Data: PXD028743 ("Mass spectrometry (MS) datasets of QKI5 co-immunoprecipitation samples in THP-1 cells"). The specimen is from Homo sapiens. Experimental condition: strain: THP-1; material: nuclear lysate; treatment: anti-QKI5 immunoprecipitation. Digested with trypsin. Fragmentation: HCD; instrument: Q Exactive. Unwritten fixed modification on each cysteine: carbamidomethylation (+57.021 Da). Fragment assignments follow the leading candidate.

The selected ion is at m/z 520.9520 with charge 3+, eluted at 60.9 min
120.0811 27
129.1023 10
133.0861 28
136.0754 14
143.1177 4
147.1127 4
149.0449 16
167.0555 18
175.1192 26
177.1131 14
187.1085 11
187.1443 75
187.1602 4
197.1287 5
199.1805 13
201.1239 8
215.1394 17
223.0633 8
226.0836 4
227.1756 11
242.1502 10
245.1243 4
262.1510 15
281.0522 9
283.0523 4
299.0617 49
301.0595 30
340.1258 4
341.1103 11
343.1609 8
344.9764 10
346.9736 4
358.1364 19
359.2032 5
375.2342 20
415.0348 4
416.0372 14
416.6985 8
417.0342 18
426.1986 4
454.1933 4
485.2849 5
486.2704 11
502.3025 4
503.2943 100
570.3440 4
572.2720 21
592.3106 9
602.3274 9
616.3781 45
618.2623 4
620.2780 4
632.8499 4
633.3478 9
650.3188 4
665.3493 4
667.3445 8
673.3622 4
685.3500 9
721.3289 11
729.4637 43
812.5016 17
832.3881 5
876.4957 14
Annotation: 175.12 = y1, 262.15 = y2, 375.23 = y3, 503.29 = y4, 616.38 = y5, 729.46 = y6, 876.50 = y7, 215.14 = b2, 572.27 = b5, 685.35 = b6, 832.39 = b7, 245.12 = y2-17, 485.28 = y4-18, 486.27 = y4-17, 812.50 = y7-64, 665.35 = y11-17^2, 197.13 = b2-18, 667.34 = b6-18, 187.14 = a2, 199.18 = LL-28 internal, 201.12 = LS internal, 227.18 = LL internal, 242.15 = IQ internal, 343.16 = NDI internal, 358.14 = QND internal
Sequences that fit: {"TIQNDIM[+15.9949]LLQLSR": "confident, 99%"}
Modified residues: oxidation on M7; Calculated mass: 1559.8341 Da; Explained intensity: 56%; Bonds covered: 9 of 12; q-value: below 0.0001; From protein: Cathepsin G (CTSG, P08311); Protein's organism: Homo sapiens; Measured neutral mass: 1559.834 Da; Order taken from the database: T1-I2, Q3-D5